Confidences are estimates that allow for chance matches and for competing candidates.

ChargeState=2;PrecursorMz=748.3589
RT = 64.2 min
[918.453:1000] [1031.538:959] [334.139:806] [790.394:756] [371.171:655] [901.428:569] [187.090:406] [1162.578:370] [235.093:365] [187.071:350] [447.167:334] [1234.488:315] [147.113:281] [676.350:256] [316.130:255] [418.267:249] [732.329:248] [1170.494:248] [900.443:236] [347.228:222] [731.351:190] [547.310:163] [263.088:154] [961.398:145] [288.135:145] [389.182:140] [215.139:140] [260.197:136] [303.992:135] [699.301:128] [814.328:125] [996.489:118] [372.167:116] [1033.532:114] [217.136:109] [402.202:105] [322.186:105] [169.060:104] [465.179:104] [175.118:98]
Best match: EGFMLQNEEASIK (99%)
Modified residues: none
Formula: C64H102N16O23S
Calculated monoisotopic mass: 1494.7024 Da
Intensity explained: 62%
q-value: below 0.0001
From protein: Guanylate binding protein family member 6 (LOC513659, F1N1I1)
Position in protein: 392-404
Neutral mass: 1494.703 Da
Order not fixed by the main ion series: E1-G2
Peak assignments: 147.113 [y1+] | 260.197 [y2+] | 347.228 [y3+] | 418.267 [y4+] | 547.310 [y5+] | 676.350 [y6+] | 790.394 [y7+] | 918.453 [y8+] | 1031.538 [y9+] | 1162.578 [y10+] | 187.071 [b2+] | 334.139 [b3+] | 465.179 [b4+] | 900.443 [y8-H2O+] | 901.428 [y8-NH3+] | 169.060 [b2-H2O+] | 316.130 [b3-H2O+] | 447.167 [b4-H2O+]
Probable co-eluting peptide: MMGSEFDFEEM(ox)K, 2+, precursor 748.79. Ions: 263.088 [b2+] | 699.301 [y5+] | 814.328 [y6+] | 961.398 [y7+] | 1234.488 [y10+]

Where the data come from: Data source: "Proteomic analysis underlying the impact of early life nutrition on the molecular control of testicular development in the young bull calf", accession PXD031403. The sample derives from Bos taurus. Conditions of this sample: material: testes parenchyma. The enzyme used for digestion was trypsin. Instrument and fragmentation method: Q Exactive, HCD.